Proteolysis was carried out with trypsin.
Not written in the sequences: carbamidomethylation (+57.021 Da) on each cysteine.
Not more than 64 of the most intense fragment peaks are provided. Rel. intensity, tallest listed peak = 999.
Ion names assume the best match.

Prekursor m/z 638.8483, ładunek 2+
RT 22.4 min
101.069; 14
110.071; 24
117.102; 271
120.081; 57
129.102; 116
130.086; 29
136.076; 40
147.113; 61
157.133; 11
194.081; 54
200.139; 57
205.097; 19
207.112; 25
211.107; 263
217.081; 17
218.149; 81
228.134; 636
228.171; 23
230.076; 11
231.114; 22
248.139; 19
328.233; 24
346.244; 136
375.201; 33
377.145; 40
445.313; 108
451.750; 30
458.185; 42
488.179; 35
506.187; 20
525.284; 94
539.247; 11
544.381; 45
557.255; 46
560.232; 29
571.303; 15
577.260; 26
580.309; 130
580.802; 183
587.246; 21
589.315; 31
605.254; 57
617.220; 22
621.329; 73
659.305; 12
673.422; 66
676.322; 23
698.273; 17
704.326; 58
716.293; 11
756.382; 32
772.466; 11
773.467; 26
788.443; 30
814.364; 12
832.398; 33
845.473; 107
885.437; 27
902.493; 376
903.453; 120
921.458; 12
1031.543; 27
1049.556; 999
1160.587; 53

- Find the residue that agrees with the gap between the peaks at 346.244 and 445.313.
  The interval measures 99.069 and matches valine (V), residue mass 99.068.

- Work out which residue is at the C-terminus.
  It is lysine (K).

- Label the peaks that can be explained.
  147.113	y1 +K
218.149	y2 +A
346.244	y3 +K
445.313	y4 +V
544.381	y5 +V
673.422	y6 +E
788.443	y7 +D
845.473	y8 +G
902.493	y9 +G
451.750	y9^2
1049.556	y10 +F
525.284	y10^2
589.315	y11^2 +Q
228.134	b2 +VQ
375.201	b3 +F
129.102	y1-H2O
130.086	y1-NH3
328.233	y3-H2O
1031.543	y10-H2O
1160.587	y11-NH3
580.309	y11-H2O^2
580.802	y11-NH3^2
211.107	b2-NH3
587.246	b6-NH3
716.293	b7-NH3
814.364	b8-H2O
200.139	a2
205.097	FG internal
228.171	VK internal
230.076	GGD internal
377.145	FGGD internal
120.081	Imm-F

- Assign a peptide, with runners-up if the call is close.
  VQFGGDEVVKAK (secure, 99%)

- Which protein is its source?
  Malate dehydrogenase (SMACR_08400, A0A8S8ZBS2), residues 222 to 233 (not unique: other genes encoding it, 1).